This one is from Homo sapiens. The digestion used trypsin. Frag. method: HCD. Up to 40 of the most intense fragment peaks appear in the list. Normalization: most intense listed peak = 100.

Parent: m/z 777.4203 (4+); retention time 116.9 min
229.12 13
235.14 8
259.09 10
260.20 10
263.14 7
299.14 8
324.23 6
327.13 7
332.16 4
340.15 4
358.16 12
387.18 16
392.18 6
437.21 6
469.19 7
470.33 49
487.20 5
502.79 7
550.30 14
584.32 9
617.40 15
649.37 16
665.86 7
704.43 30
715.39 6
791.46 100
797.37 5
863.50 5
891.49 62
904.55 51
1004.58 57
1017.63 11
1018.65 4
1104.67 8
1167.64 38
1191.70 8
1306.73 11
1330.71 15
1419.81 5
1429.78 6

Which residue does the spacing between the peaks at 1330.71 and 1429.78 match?
A difference of 99.07 is observed; it matches valine (V), residue mass 99.07.

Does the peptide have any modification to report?
None to report.

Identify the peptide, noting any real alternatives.
ADIHLVELLYYVEELDSSLISSFPLLK (very strong, 99%)

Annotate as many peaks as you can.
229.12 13 internal-DI
235.14 8 internal-YV-CO
259.09 10 internal-EE
260.20 10 y2
263.14 7 internal-YV
299.14 8 internal-YY-CO
324.23 6 internal-PLL
327.13 7 internal-YY
332.16 4 internal-SFP
340.15 4 internal-VEE-H2O
358.16 12 internal-VEE
387.18 16 ?
392.18 6 internal-YVE
437.21 6 b4
469.19 7 ?
470.33 49 y4
487.20 5 internal-EELD
502.79 7 b9^2+
550.30 14 b5
584.32 9 b10^2+
617.40 15 y5
649.37 16 b6
665.86 7 b11^2+
704.43 30 y6
715.39 6 b12^2+
791.46 100 y7
797.37 5 ?
863.50 5 a8
891.49 62 b8
904.55 51 y8
1004.58 57 b9
1017.63 11 y9
1018.65 4 ?
1104.67 8 y10
1167.64 38 b10
1191.70 8 y11
1306.73 11 y12
1330.71 15 b11
1419.81 5 y13
1429.78 6 b12

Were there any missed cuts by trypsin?
Zero missed sites.

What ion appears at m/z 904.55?
The ion y8 accounts for m/z 904.55: the last 8 residues (ISSFPLLK), charge 1+.